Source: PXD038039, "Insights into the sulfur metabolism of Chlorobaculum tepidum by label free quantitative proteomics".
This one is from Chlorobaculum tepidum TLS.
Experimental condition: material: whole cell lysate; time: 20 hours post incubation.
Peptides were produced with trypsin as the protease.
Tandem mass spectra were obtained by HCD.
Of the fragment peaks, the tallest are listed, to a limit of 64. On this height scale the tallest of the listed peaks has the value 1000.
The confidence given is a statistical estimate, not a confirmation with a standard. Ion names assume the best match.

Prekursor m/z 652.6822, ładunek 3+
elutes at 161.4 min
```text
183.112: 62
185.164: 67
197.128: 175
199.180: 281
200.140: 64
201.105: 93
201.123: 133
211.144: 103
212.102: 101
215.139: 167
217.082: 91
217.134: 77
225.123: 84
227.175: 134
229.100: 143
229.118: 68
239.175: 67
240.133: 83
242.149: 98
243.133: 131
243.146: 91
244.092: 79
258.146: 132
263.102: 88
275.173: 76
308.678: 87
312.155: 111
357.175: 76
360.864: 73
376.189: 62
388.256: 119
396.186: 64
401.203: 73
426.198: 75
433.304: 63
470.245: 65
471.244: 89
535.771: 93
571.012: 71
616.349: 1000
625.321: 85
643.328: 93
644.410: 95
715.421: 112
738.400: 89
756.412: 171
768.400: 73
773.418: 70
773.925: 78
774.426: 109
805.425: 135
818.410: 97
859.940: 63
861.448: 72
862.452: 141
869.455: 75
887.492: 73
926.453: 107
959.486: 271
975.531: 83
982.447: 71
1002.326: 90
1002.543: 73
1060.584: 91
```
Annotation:
m/z 275.173: y2
m/z 388.256: y3
m/z 616.349: y5
m/z 308.678: y5++
m/z 715.421: y6
m/z 959.486: y8
m/z 227.175: b2
m/z 756.412: b7
m/z 258.146: y2-NH3
m/z 471.244: y8-H2O++
m/z 535.771: y9-NH3++
m/z 738.400: b7-H2O
m/z 199.180: a2
m/z 357.175: int LQD
m/z 401.203: int LDTA
m/z 470.245: int PMLQ
Best match: ILELDTALQDEVPMLQK
Confidence in the match: 0.90
Other candidates: none
PTMs: none | Mass error: -1.9 ppm | Matched intensity: 40% | Backbone bonds with an ion: 7 of 16 | Taxon: Chlorobaculum tepidum | Neutral mass: 1955.025 Da